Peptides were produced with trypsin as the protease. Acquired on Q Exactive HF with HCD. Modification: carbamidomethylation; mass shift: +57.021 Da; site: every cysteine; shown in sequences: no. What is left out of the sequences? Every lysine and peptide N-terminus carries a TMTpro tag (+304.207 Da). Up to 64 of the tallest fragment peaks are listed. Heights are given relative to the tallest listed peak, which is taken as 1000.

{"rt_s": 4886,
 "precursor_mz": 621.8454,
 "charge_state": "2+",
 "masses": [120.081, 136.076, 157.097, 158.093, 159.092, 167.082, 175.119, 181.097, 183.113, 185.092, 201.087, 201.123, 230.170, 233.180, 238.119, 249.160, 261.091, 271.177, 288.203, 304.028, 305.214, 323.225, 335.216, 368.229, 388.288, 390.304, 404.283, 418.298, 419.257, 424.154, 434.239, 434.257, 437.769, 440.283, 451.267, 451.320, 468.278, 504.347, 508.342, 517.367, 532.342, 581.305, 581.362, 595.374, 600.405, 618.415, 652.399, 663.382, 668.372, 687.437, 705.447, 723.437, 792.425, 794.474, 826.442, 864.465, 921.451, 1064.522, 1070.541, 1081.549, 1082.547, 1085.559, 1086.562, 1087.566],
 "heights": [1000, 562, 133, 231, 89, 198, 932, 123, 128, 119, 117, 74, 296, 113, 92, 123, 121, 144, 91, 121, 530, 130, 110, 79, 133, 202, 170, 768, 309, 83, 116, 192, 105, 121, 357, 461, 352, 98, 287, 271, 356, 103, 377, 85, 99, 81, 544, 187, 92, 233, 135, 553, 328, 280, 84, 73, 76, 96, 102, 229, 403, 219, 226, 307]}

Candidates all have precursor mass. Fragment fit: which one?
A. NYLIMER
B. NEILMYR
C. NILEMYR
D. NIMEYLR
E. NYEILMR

D.

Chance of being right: 99%
Marked peaks: 136.076 is imm. Y, 158.093 is y1-NH3, 175.119 is y1, 271.177 is y2-NH3, 288.203 is y2, 305.214 is tag ion, 419.257 is b1, 424.154 is internal MEY, 434.239 is y3-NH3, 451.267 is y3, 504.347 is a2, 532.342 is b2, 663.382 is b3, 792.425 is b4